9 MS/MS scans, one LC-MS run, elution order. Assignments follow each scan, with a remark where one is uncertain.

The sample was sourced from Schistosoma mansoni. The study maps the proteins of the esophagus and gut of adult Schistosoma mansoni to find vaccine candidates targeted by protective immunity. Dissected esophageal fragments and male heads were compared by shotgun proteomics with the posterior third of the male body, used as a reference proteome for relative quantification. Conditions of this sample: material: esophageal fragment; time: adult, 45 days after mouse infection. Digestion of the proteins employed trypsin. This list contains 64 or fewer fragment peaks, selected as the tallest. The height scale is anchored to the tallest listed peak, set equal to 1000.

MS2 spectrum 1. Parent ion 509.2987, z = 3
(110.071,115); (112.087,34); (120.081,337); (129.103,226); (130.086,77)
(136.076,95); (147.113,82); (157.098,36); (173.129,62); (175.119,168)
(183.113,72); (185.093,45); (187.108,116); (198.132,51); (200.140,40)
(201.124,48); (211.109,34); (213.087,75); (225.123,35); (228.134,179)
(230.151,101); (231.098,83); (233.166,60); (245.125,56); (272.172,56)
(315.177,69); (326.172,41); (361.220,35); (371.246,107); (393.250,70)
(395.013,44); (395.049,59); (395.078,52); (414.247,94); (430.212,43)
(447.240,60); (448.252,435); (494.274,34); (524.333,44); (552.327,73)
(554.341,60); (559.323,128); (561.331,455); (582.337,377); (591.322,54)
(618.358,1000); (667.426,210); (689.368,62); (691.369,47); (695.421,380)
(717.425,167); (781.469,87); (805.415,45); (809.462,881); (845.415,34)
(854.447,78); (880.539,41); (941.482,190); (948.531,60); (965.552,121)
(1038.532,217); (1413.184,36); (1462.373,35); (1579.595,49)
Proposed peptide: (+57.02)-SIRPAINVGLSVSR
Reliability: about even
Next best: nothing close
Annotated peaks:
(110.071,115) "?"; (112.087,34) "imm. R-NH3"; (120.081,337) "?"; (129.103,226) "internal VG-CO"; (130.086,77) "?"
(136.076,95) "?"; (147.113,82) "?"; (157.098,36) "internal VG"; (173.129,62) "internal LS-CO"; (175.119,168) "y1+"
(183.113,72) "internal LS-H2O"; (185.093,45) "?"; (187.108,116) "internal SV"; (198.132,51) "?"; (200.140,40) "internal IN-CO"
(201.124,48) "internal LS"; (211.109,34) "?"; (213.087,75) "?"; (225.123,35) "?"; (228.134,179) "internal IN"
(230.151,101) "a2+"; (231.098,83) "?"; (233.166,60) "?"; (245.125,56) "y2-NH3+"; (272.172,56) "?"
(315.177,69) "?"; (326.172,41) "?"; (361.220,35) "y3+"; (371.246,107) "?"; (393.250,70) "?"
(395.013,44) "?"; (395.049,59) "?"; (395.078,52) "?"; (414.247,94) "b3+"; (430.212,43) "?"
(447.240,60) "?"; (448.252,435) "y4+"; (494.274,34) "b4-NH3+"; (524.333,44) "?"; (552.327,73) "?"
(554.341,60) "a5+"; (559.323,128) "?"; (561.331,455) "y5+"; (582.337,377) "b5+"; (591.322,54) "?"
(618.358,1000) "y6+"; (667.426,210) "a6+"; (689.368,62) "?"; (691.369,47) "?"; (695.421,380) "b6+"
(717.425,167) "y7+"; (781.469,87) "a7+"; (805.415,45) "?"; (809.462,881) "b7+"; (845.415,34) "?"
(854.447,78) "?"; (880.539,41) "?"; (941.482,190) "?"; (948.531,60) "b9-NH3+"; (965.552,121) "b9+"
(1038.532,217) "?"; (1413.184,36) "?"; (1462.373,35) "?"; (1579.595,49) "?"

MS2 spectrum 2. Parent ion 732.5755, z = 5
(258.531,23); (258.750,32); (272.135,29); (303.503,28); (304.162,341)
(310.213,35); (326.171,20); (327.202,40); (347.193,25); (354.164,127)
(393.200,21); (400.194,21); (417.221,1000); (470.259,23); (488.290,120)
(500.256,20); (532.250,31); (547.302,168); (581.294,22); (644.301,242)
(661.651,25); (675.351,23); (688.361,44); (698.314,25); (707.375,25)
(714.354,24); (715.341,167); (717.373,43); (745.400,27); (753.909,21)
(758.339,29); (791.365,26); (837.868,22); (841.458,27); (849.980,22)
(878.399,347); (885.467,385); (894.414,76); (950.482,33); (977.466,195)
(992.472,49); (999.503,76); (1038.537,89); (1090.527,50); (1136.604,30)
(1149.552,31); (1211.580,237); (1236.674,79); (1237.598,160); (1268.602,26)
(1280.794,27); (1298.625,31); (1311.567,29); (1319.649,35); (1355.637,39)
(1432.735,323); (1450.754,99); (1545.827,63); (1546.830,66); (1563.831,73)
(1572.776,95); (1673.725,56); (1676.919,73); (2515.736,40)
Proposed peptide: (+57.02)-KVSC(+57.02)PVIGGHSGITILPVISQC(+57.02)SPHVSFPQDER
Reliability: less likely
Next best: nothing close
Annotated peaks:
(258.531,23) "?"; (258.750,32) "?"; (272.135,29) "?"; (303.503,28) "?"; (304.162,341) "y2+"
(310.213,35) "internal PVI"; (326.171,20) "?"; (327.202,40) "internal VIGG"; (347.193,25) "?"; (354.164,127) "?"
(393.200,21) "?"; (400.194,21) "?"; (417.221,1000) "?"; (470.259,23) "?"; (488.290,120) "?"
(500.256,20) "?"; (532.250,31) "b4+"; (547.302,168) "?"; (581.294,22) "b11-H2O++"; (644.301,242) "y5+"
(661.651,25) "y17+++"; (675.351,23) "b13++"; (688.361,44) "?"; (698.314,25) "?"; (707.375,25) "?"
(714.354,24) "?"; (715.341,167) "?"; (717.373,43) "b14-NH3++"; (745.400,27) "?"; (753.909,21) "?"
(758.339,29) "?"; (791.365,26) "y6+"; (837.868,22) "?"; (841.458,27) "b7+"; (849.980,22) "?"
(878.399,347) "y7+"; (885.467,385) "?"; (894.414,76) "?"; (950.482,33) "?"; (977.466,195) "y8+"
(992.472,49) "?"; (999.503,76) "?"; (1038.537,89) "?"; (1090.527,50) "?"; (1136.604,30) "?"
(1149.552,31) "?"; (1211.580,237) "y10+"; (1236.674,79) "?"; (1237.598,160) "?"; (1268.602,26) "?"
(1280.794,27) "?"; (1298.625,31) "y11+"; (1311.567,29) "?"; (1319.649,35) "?"; (1355.637,39) "?"
(1432.735,323) "b14-H2O+"; (1450.754,99) "b14+"; (1545.827,63) "b15-H2O+"; (1546.830,66) "b15-H2O+ M+1"; (1563.831,73) "b15+"
(1572.776,95) "?"; (1673.725,56) "y14+"; (1676.919,73) "b16+"; (2515.736,40) "?"

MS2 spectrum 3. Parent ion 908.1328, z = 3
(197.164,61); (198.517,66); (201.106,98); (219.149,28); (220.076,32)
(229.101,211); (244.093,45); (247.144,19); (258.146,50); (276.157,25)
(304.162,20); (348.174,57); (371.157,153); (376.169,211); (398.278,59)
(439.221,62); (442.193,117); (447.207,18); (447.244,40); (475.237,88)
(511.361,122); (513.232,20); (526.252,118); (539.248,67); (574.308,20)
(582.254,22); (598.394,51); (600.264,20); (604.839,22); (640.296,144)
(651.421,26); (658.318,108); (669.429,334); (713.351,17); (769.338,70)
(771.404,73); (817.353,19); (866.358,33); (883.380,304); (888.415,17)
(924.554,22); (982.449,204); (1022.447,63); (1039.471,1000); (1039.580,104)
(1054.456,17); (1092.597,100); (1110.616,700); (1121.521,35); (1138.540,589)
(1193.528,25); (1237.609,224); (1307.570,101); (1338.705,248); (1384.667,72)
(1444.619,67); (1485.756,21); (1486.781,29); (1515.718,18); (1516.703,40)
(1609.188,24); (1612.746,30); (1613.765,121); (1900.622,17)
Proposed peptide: (+57.02)-KVIISAPSADAPMFVVGVNENSYEK
Reliability: more likely than not
Next best: K(+57.02)VIISAPSADAPMFVVGVNENSYEK (less likely)
Annotated peaks (best match):
(197.164,61) "?"; (198.517,66) "?"; (201.106,98) "internal PM-CO"; (219.149,28) "internal FV-CO"; (220.076,32) "?"
(229.101,211) "internal PM"; (244.093,45) "internal NE"; (247.144,19) "internal FV"; (258.146,50) "y2-H2O+"; (276.157,25) "y2+"
(304.162,20) "?"; (348.174,57) "?"; (371.157,153) "internal PSAD"; (376.169,211) "y6-H2O++"; (398.278,59) "b3+"
(439.221,62) "y3+"; (442.193,117) "y7++"; (447.207,18) "internal APMF"; (447.244,40) "?"; (475.237,88) "internal PMFV"
(511.361,122) "b4+"; (513.232,20) "?"; (526.252,118) "y4+"; (539.248,67) "internal PSADAP"; (574.308,20) "internal PMFVV"
(582.254,22) "?"; (598.394,51) "b5+"; (600.264,20) "?"; (604.839,22) "?"; (640.296,144) "y5+"
(651.421,26) "b6-H2O+"; (658.318,108) "?"; (669.429,334) "b6+"; (713.351,17) "?"; (769.338,70) "y6+"
(771.404,73) "?"; (817.353,19) "?"; (866.358,33) "y7-NH3+"; (883.380,304) "y7+"; (888.415,17) "?"
(924.554,22) "b9+"; (982.449,204) "y8+"; (1022.447,63) "y9-NH3+"; (1039.471,1000) "y9+"; (1039.580,104) "b10+"
(1054.456,17) "?"; (1092.597,100) "b11-H2O+"; (1110.616,700) "b11+"; (1121.521,35) "y10-NH3+"; (1138.540,589) "y10+"
(1193.528,25) "?"; (1237.609,224) "y11+"; (1307.570,101) "?"; (1338.705,248) "b13+"; (1384.667,72) "y12+"
(1444.619,67) "?"; (1485.756,21) "?"; (1486.781,29) "?"; (1515.718,18) "y13+"; (1516.703,40) "?"
(1609.188,24) "?"; (1612.746,30) "?"; (1613.765,121) "?"; (1900.622,17) "?"

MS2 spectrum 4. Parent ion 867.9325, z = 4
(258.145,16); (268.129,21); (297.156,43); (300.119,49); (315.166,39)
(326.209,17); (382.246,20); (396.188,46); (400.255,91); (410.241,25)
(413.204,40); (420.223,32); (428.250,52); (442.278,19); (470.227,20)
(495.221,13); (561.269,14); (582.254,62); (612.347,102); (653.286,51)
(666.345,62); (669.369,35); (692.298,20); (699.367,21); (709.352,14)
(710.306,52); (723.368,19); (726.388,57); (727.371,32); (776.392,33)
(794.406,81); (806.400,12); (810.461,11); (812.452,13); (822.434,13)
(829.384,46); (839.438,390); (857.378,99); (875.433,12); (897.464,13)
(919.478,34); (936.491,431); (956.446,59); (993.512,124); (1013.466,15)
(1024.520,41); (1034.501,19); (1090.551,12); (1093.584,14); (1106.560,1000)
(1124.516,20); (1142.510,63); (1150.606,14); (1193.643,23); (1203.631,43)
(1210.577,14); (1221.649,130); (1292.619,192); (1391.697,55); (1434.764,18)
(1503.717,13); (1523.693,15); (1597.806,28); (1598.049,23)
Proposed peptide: GLSGLP(+15.99)GEIGPVGAP(+15.99)GPQGEAGFVGEP(+15.99)GPP(+15.99)GGP(+15.99)GPIGR
Reliability: less likely
Next best: nothing close
Annotated peaks:
(258.145,16) "b3+"; (268.129,21) "internal P(+15.99)GP"; (297.156,43) "b4-H2O+"; (300.119,49) "internal P(+15.99)GE"; (315.166,39) "b4+"
(326.209,17) "?"; (382.246,20) "?"; (396.188,46) "internal P(+15.99)GPQ"; (400.255,91) "a5+"; (410.241,25) "b5-H2O+"
(413.204,40) "internal LP(+15.99)GE"; (420.223,32) "y9++"; (428.250,52) "b5+"; (442.278,19) "y4+"; (470.227,20) "internal P(+15.99)GEIG"
(495.221,13) "internal P(+15.99)GPP(+15.99)GG"; (561.269,14) "?"; (582.254,62) "internal P(+15.99)GPQGE"; (612.347,102) "y6+"; (653.286,51) "?"
(666.345,62) "?"; (669.369,35) "y7+"; (692.298,20) "?"; (699.367,21) "?"; (709.352,14) "b8-H2O+"
(710.306,52) "?"; (723.368,19) "?"; (726.388,57) "y8+"; (727.371,32) "?"; (776.392,33) "?"
(794.406,81) "?"; (806.400,12) "?"; (810.461,11) "?"; (812.452,13) "?"; (822.434,13) "b9-H2O+"
(829.384,46) "?"; (839.438,390) "y9+"; (857.378,99) "?"; (875.433,12) "?"; (897.464,13) "b10+"
(919.478,34) "?"; (936.491,431) "y10+"; (956.446,59) "?"; (993.512,124) "y11+"; (1013.466,15) "?"
(1024.520,41) "?"; (1034.501,19) "?"; (1090.551,12) "?"; (1093.584,14) "b12+"; (1106.560,1000) "y12+"
(1124.516,20) "?"; (1142.510,63) "?"; (1150.606,14) "b13+"; (1193.643,23) "?"; (1203.631,43) "b14-H2O+"
(1210.577,14) "?"; (1221.649,130) "b14+"; (1292.619,192) "y14+"; (1391.697,55) "?"; (1434.764,18) "?"
(1503.717,13) "?"; (1523.693,15) "?"; (1597.806,28) "?"; (1598.049,23) "?"

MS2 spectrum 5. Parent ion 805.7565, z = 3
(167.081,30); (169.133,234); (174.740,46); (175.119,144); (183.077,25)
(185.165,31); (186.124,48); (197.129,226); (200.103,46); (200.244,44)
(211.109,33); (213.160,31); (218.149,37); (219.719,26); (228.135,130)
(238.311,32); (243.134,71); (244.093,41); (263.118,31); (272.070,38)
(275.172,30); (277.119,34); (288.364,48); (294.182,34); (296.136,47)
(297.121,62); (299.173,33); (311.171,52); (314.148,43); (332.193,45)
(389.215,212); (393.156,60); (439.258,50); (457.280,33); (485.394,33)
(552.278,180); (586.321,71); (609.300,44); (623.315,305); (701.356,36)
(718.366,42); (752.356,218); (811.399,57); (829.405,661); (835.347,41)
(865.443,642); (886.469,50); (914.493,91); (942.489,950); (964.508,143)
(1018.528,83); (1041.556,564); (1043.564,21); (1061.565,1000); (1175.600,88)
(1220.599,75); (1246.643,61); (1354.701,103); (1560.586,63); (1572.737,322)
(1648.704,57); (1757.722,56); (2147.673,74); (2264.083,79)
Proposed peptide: (+57.02)-KGTLEDQIVQANPVLEAYGNAK
Reliability: more likely than not
Next best: nothing close
Annotated peaks:
(167.081,30) "?"; (169.133,234) "internal PV-CO"; (174.740,46) "?"; (175.119,144) "?"; (183.077,25) "?"
(185.165,31) "internal IV-CO"; (186.124,48) "b1+"; (197.129,226) "internal PV"; (200.103,46) "internal QA"; (200.244,44) "?"
(211.109,33) "?"; (213.160,31) "internal IV"; (218.149,37) "y2+"; (219.719,26) "?"; (228.135,130) "internal VQ"
(238.311,32) "?"; (243.134,71) "internal LE"; (244.093,41) "internal DQ"; (263.118,31) "?"; (272.070,38) "?"
(275.172,30) "?"; (277.119,34) "?"; (288.364,48) "?"; (294.182,34) "?"; (296.136,47) "?"
(297.121,62) "?"; (299.173,33) "internal VQA"; (311.171,52) "internal NPV"; (314.148,43) "internal QAN"; (332.193,45) "y3+"
(389.215,212) "y4+"; (393.156,60) "?"; (439.258,50) "internal PVLE"; (457.280,33) "b4+"; (485.394,33) "?"
(552.278,180) "y5+"; (586.321,71) "b5+"; (609.300,44) "?"; (623.315,305) "y6+"; (701.356,36) "b6+"
(718.366,42) "?"; (752.356,218) "y7+"; (811.399,57) "b7-H2O+"; (829.405,661) "b7+"; (835.347,41) "?"
(865.443,642) "y8+"; (886.469,50) "?"; (914.493,91) "a8+"; (942.489,950) "b8+"; (964.508,143) "y9+"
(1018.528,83) "?"; (1041.556,564) "b9+"; (1043.564,21) "y10-H2O+"; (1061.565,1000) "y10+"; (1175.600,88) "y11+"
(1220.599,75) "?"; (1246.643,61) "y12+"; (1354.701,103) "b12+"; (1560.586,63) "?"; (1572.737,322) "?"
(1648.704,57) "?"; (1757.722,56) "?"; (2147.673,74) "?"; (2264.083,79) "?"

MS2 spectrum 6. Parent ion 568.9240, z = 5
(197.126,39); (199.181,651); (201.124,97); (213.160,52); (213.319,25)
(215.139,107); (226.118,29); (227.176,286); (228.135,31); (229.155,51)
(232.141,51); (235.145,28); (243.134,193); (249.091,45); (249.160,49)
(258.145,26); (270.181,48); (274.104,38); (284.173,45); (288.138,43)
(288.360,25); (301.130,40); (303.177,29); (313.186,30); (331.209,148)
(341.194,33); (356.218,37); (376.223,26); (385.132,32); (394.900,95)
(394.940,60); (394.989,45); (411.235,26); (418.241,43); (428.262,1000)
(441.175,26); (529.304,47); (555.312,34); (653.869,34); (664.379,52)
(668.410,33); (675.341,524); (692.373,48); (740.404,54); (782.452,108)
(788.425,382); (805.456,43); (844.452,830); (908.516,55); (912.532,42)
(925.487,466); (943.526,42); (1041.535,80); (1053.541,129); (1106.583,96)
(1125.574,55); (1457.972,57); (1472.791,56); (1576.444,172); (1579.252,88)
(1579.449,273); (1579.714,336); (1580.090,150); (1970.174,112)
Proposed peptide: M(+15.99)TDKPLRIPLQDVYKIGGIGTVPVGR selected as M+1
Reliability: about even
Next best: nothing close
Annotated peaks:
(197.126,39) "?"; (199.181,651) "?"; (201.124,97) "?"; (213.160,52) "?"; (213.319,25) "?"
(215.139,107) "?"; (226.118,29) "?"; (227.176,286) "?"; (228.135,31) "?"; (229.155,51) "?"
(232.141,51) "y2+"; (235.145,28) "?"; (243.134,193) "?"; (249.091,45) "b2+"; (249.160,49) "?"
(258.145,26) "?"; (270.181,48) "?"; (274.104,38) "?"; (284.173,45) "?"; (288.138,43) "?"
(288.360,25) "?"; (301.130,40) "?"; (303.177,29) "?"; (313.186,30) "?"; (331.209,148) "y3+"
(341.194,33) "?"; (356.218,37) "?"; (376.223,26) "?"; (385.132,32) "?"; (394.900,95) "?"
(394.940,60) "?"; (394.989,45) "?"; (411.235,26) "y4-NH3+"; (418.241,43) "?"; (428.262,1000) "y4+"
(441.175,26) "?"; (529.304,47) "?"; (555.312,34) "?"; (653.869,34) "?"; (664.379,52) "?"
(668.410,33) "?"; (675.341,524) "?"; (692.373,48) "?"; (740.404,54) "?"; (782.452,108) "?"
(788.425,382) "?"; (805.456,43) "?"; (844.452,830) "?"; (908.516,55) "?"; (912.532,42) "y10+"
(925.487,466) "?"; (943.526,42) "?"; (1041.535,80) "?"; (1053.541,129) "?"; (1106.583,96) "?"
(1125.574,55) "?"; (1457.972,57) "?"; (1472.791,56) "?"; (1576.444,172) "?"; (1579.252,88) "?"
(1579.449,273) "?"; (1579.714,336) "?"; (1580.090,150) "?"; (1970.174,112) "?"

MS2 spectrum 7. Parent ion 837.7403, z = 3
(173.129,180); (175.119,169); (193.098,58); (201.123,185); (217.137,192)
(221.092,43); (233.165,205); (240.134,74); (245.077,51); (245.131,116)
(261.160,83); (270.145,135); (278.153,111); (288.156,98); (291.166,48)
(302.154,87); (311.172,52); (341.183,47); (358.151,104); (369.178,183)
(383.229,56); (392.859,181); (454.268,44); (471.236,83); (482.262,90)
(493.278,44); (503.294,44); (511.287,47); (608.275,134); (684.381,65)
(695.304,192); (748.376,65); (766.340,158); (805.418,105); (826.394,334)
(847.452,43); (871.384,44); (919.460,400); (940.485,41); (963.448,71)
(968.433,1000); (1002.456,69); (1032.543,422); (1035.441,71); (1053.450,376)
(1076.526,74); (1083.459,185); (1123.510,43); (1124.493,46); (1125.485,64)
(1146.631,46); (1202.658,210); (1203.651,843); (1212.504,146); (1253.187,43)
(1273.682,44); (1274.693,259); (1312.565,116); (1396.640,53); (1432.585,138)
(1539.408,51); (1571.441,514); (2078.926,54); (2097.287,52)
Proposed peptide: IFPAAELSEQISTAGTEASGTGN(+0.98)MK
Reliability: highly likely
Next best: nothing close
Annotated peaks:
(173.129,180) "?"; (175.119,169) "?"; (193.098,58) "?"; (201.123,185) "?"; (217.137,192) "?"
(221.092,43) "?"; (233.165,205) "a2+"; (240.134,74) "?"; (245.077,51) "?"; (245.131,116) "?"
(261.160,83) "b2+"; (270.145,135) "?"; (278.153,111) "y2+"; (288.156,98) "?"; (291.166,48) "?"
(302.154,87) "?"; (311.172,52) "?"; (341.183,47) "?"; (358.151,104) "?"; (369.178,183) "?"
(383.229,56) "?"; (392.859,181) "?"; (454.268,44) "?"; (471.236,83) "?"; (482.262,90) "?"
(493.278,44) "?"; (503.294,44) "?"; (511.287,47) "?"; (608.275,134) "y6+"; (684.381,65) "?"
(695.304,192) "y7+"; (748.376,65) "?"; (766.340,158) "y8+"; (805.418,105) "?"; (826.394,334) "?"
(847.452,43) "?"; (871.384,44) "?"; (919.460,400) "?"; (940.485,41) "b9-H2O+"; (963.448,71) "?"
(968.433,1000) "?"; (1002.456,69) "?"; (1032.543,422) "?"; (1035.441,71) "y11-H2O+"; (1053.450,376) "y11+"
(1076.526,74) "?"; (1083.459,185) "?"; (1123.510,43) "?"; (1124.493,46) "y12+"; (1125.485,64) "?"
(1146.631,46) "?"; (1202.658,210) "?"; (1203.651,843) "?"; (1212.504,146) "?"; (1253.187,43) "?"
(1273.682,44) "?"; (1274.693,259) "?"; (1312.565,116) "y14+"; (1396.640,53) "?"; (1432.585,138) "?"
(1539.408,51) "?"; (1571.441,514) "?"; (2078.926,54) "?"; (2097.287,52) "?"

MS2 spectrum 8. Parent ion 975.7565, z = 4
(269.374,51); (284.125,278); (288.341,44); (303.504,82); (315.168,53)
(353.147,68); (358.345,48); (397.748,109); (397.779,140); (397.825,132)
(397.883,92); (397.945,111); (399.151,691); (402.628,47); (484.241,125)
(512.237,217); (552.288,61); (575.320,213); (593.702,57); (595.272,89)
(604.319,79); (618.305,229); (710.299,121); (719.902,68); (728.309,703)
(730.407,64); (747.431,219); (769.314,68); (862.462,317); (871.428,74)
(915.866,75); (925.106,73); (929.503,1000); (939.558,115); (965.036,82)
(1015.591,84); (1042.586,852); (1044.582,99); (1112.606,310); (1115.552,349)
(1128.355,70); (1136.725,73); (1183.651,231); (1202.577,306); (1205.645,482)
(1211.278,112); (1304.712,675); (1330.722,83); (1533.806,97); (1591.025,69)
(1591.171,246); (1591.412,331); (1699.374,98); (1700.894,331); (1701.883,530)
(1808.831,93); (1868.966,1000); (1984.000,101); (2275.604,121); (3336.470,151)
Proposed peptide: no reliable match

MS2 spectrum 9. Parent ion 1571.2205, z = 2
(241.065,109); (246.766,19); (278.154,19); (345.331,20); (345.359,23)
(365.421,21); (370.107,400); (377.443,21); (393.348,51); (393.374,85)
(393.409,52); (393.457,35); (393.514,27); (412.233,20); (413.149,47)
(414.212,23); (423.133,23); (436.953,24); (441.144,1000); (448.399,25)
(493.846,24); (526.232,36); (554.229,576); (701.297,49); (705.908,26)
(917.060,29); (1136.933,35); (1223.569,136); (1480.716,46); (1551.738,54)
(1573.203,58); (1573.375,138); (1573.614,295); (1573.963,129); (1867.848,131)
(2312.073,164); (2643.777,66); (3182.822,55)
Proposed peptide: C(+39.99)PEALFQPSFLGMEASGIHETTYNSIMK
Reliability: about even
Next best: nothing close
Annotated peaks:
(241.065,109) "b2+"; (246.766,19) "?"; (278.154,19) "y2+"; (345.331,20) "?"; (345.359,23) "?"
(365.421,21) "?"; (370.107,400) "b3+"; (377.443,21) "?"; (393.348,51) "?"; (393.374,85) "?"
(393.409,52) "?"; (393.457,35) "?"; (393.514,27) "?"; (412.233,20) "?"; (413.149,47) "a4+"
(414.212,23) "?"; (423.133,23) "b4-H2O+"; (436.953,24) "?"; (441.144,1000) "b4+"; (448.399,25) "?"
(493.846,24) "?"; (526.232,36) "a5+"; (554.229,576) "b5+"; (701.297,49) "b6+"; (705.908,26) "?"
(917.060,29) "?"; (1136.933,35) "?"; (1223.569,136) "y10+"; (1480.716,46) "y13+"; (1551.738,54) "y14+"
(1573.203,58) "?"; (1573.375,138) "?"; (1573.614,295) "?"; (1573.963,129) "?"; (1867.848,131) "?"
(2312.073,164) "?"; (2643.777,66) "?"; (3182.822,55) "?"